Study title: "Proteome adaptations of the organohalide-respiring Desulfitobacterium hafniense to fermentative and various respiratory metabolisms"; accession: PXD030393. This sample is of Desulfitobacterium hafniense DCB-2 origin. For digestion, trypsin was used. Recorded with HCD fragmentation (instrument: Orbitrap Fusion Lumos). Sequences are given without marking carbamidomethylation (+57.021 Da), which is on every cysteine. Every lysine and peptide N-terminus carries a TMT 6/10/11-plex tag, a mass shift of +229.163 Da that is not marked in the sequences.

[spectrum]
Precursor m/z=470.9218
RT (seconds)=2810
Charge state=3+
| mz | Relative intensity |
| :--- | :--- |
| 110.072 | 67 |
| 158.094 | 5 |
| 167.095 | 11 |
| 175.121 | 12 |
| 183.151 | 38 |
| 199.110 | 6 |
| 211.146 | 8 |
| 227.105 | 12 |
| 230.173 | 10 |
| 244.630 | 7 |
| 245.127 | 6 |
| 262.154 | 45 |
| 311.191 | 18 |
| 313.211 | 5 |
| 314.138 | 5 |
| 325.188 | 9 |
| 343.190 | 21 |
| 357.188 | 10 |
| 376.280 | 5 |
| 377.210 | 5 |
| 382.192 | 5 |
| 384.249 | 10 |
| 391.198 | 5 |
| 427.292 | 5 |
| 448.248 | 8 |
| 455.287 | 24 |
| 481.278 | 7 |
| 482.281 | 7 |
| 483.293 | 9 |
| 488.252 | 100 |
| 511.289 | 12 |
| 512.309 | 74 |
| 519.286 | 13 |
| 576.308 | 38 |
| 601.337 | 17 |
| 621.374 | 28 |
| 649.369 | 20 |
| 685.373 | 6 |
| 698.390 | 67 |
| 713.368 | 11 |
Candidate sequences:
#1 M(ox)AAGHPLPESR: confident, 99%
Mass error: +10.4 ppm
Matched intensity: 82%
Bonds covered: 10 of 10
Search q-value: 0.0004
Species: Desulfitobacterium hafniense
Observed mass: 1409.744 Da
Termini: one end was not made by the enzyme
What each peak is:
110.072 imm(H)
158.094 y1-NH3
175.121 y1
183.151 internal PL-CO
199.110 internal PE-CO
211.146 internal PL
227.105 internal PE
230.173 tag ion
244.630 y4++
245.127 y2-NH3
262.154 y2
314.138 internal PES
357.188 b5++
377.210 b1
384.249 b2-CH4SO
391.198 y3
448.248 b2
455.287 b3-CH4SO
488.252 y4
512.309 b4-CH4SO
519.286 b3
576.308 b4
601.337 y5
649.369 b5-CH4SO
685.373 a5
698.390 y6
713.368 b5